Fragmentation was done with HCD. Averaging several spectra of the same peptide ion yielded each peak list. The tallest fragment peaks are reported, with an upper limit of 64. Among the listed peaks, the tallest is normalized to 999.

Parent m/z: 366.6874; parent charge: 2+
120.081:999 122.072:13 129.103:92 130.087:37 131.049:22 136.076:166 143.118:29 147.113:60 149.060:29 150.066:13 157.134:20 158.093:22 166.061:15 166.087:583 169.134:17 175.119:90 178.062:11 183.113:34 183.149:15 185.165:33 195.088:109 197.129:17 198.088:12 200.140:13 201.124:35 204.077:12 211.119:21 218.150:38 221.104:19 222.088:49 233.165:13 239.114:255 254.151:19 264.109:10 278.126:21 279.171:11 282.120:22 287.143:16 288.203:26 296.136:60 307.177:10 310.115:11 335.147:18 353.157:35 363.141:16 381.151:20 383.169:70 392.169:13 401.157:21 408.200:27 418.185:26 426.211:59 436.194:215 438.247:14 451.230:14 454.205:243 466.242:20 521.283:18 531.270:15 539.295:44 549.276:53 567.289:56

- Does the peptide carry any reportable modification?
  None.

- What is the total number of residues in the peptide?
  7 residues.

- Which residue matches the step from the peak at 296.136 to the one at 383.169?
  Spacing 87.033 -> serine (S), residue mass 87.032.

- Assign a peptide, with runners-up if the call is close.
    THGSALF (prob. 98%)

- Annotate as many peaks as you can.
  120.081  immonium F
166.087  y1
195.088  int. HG
211.119  a2
221.104  b2-H2O
239.114  b2
264.109  int. HGS-H2O
278.126  b3-H2O
279.171  y2
282.120  int. HGS
296.136  b3
353.157  int. HGSA
383.169  b4
426.211  a5
436.194  b5-H2O
454.205  b5
539.295  a6
549.276  b6-H2O
567.289  b6

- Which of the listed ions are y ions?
  y1 and y2.

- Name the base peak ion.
  m/z 120.081 is labelled immonium F, which refers to the immonium ion of phenylalanine.

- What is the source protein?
  Polyribonucleotide nucleotidyltransferase (pnp, P05055), residues 337 to 343.

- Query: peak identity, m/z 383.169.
  m/z 383.169, ion b4, the first 4 residues (THGS), charge 1+.